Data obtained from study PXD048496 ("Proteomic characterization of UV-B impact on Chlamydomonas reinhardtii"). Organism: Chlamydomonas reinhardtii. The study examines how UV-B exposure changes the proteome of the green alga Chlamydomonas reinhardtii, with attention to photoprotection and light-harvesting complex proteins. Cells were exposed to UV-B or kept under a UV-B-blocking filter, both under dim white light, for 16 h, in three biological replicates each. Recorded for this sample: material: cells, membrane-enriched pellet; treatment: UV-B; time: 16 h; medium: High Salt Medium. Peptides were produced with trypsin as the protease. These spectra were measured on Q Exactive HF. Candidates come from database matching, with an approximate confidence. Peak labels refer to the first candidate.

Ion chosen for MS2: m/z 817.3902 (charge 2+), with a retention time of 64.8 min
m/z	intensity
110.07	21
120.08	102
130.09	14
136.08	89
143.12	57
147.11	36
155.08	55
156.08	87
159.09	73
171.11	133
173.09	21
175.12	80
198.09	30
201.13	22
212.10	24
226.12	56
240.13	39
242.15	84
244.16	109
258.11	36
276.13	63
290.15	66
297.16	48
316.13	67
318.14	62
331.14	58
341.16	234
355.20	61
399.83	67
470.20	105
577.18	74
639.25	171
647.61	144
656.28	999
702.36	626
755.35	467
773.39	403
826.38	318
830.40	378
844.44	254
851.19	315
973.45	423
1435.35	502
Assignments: 656.28 -> y5+, 755.35 -> y6+, 973.45 -> y8+, 826.38 -> y7+, 341.16 -> y3+, 639.25 -> y5-NH3+, 171.11 -> b2+, 470.20 -> y4+, 120.08 -> Imm-F, 156.08 -> y1+, 242.15 -> b3+, 159.09 -> Imm-W, 316.13 -> internal WE, 276.13 -> internal FQ, 143.12 -> a2+, 110.07 -> Imm-H
Match: VAASGFQFAVWEGQH
Probability correct: 99%
Calculated mass: 1632.7685 Da
Share of listed intensity explained: 48%
Cleavages seen: 9 of 14
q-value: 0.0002
Species: Chlamydomonas reinhardtii
Measured neutral mass: 1632.766 Da